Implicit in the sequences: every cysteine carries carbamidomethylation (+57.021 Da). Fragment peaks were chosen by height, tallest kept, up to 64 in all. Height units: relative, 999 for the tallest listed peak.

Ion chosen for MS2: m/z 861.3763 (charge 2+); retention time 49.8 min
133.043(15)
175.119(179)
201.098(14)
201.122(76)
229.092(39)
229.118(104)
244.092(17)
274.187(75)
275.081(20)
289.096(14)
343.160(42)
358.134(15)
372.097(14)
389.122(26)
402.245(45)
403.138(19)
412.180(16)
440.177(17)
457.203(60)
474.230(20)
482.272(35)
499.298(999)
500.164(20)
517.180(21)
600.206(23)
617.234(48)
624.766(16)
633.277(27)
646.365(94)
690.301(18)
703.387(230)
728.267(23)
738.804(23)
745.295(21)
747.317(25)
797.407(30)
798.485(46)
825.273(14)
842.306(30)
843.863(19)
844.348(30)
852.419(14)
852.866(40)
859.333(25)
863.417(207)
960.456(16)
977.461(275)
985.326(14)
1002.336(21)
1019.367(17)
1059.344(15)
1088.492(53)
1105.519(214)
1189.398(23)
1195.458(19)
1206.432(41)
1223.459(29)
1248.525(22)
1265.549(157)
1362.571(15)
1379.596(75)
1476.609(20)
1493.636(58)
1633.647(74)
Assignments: [(175.119, "y1 +R"), (274.187, "y2 +V"), (402.245, "y3 +Q"), (499.298, "y4 +P"), (646.365, "y5 +F"), (703.387, "y6 +G"), (863.417, "y7 +C"), (977.461, "y8 +N"), (1105.519, "y9 +Q"), (1265.549, "y10 +C"), (633.277, "y10 2+"), (1379.596, "y11 +N"), (690.301, "y11 2+"), (1493.636, "y12 +N"), (747.317, "y12 2+"), (229.118, "b2 +VE"), (343.160, "b3 +N"), (457.203, "b4 +N"), (617.234, "b5 +C"), (745.295, "b6 +Q"), (859.333, "b7 +N"), (1019.367, "b8 +C"), (1223.459, "b10 +GF"), (482.272, "y4-NH3"), (1088.492, "y9-NH3"), (1248.525, "y10-NH3"), (624.766, "y10-NH3 2+"), (1362.571, "y11-NH3"), (1476.609, "y12-NH3"), (738.804, "y12-NH3 2+"), (440.177, "b4-NH3"), (600.206, "b5-NH3"), (728.267, "b6-NH3"), (842.306, "b7-NH3"), (1002.336, "b8-NH3"), (1206.432, "b10-NH3"), (201.122, "a2"), (1195.458, "a10"), (852.866, "p-NH3 2+"), (201.098, "NN-CO internal"), (229.092, "NN internal"), (244.092, "EN internal"), (275.081, "NC internal"), (289.096, "CQ internal"), (358.134, "ENN internal"), (389.122, "NNC internal"), (403.138, "NCQ internal"), (517.180, "NNCQ internal"), (133.043, "imm(C(cam))")]
Interpretation: VENNCQNCGFPQVR (prob. 99%)
Calculated mass: 1720.7410 Da; Stretches of unproven order: V1-E2

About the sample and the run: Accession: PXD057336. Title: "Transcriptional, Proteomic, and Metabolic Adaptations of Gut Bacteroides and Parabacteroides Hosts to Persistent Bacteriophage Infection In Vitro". Digest: trypsin. The fragmentation method was HCD, and the measurements were made on Orbitrap Exploris 480.